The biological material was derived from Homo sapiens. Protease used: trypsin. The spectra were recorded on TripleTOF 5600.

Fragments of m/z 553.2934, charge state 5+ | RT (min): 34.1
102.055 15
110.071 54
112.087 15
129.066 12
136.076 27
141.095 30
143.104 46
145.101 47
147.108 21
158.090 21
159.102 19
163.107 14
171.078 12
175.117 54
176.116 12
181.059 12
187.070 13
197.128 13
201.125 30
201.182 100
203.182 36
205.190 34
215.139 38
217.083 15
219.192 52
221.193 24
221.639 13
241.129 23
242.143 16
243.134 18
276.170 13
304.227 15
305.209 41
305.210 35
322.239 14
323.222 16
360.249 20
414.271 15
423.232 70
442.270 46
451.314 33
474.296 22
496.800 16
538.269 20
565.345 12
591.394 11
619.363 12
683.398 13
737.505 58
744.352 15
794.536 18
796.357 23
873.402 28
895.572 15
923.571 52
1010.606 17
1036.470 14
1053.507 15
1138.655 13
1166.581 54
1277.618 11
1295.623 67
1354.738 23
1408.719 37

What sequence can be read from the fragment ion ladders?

Given a precursor m/z of 553.2934 and a charge of 5+, the neutral mass equals 2761.431 Da.

Reading the y ions from the C-terminus, with water plus a proton (19.018) as the start:
y1 175.117: +156.099 = R
y2 276.170: +101.053 = T
y3 423.232: +147.062 = F
y4 538.269: +115.037 = D
y6 796.357: +258.088 = possibly E + E
y8 1053.507: +257.150 = perhaps R + T (order unknown)
y9 1166.581: +113.074 = L/I
y10 1295.623: +129.042 = E
y11 1408.719: +113.096 = L/I
From the last y ion to the whole peptide (MH+): 1353.72 = residues left unassigned

b series, N-terminal residue first, counted from a proton (1.007):
b1 737.505: +736.498 = K(+304.21) with the terminal +304.21
b2 794.536: +57.031 = G
b3 923.571: +129.035 = E
b4 1010.606: +87.035 = S
b5 1138.655: +128.049 = Q
b7 1354.738: +216.083 = perhaps D + T, or E + S (order unknown)

Sequence with mass gaps: (+304.21)-K(+304.21)GESQ[216.083 Da]LEL[257.150 Da][258.088 Da]DFTR. Any L could be I.

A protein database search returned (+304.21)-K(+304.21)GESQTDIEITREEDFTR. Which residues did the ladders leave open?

216.083: TD, 216.075 by calculation
257.150: TR, 257.149 by calculation
258.088: EE, 258.085 by calculation
Its calculated mass is 2761.434 Da, and the precursor gives 2761.431.

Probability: 0.99
Assignments:
- 175.117: y1
- 276.170: y2
- 423.232: y3
- 538.269: y4
- 796.357: y6
- 1053.507: y8
- 1166.581: y9
- 1295.623: y10
- 1408.719: y11
- 737.505: b1
- 794.536: b2
- 923.571: b3
- 1010.606: b4
- 1138.655: b5
- 1354.738: b7
- 158.090: y1-NH3
- 1036.470: y8-NH3
- 1277.618: y10-H2O
- 496.800: b4-H2O 2+
- 895.572: a3
- 102.055: Imm-E
- 112.087: Imm-R-NH3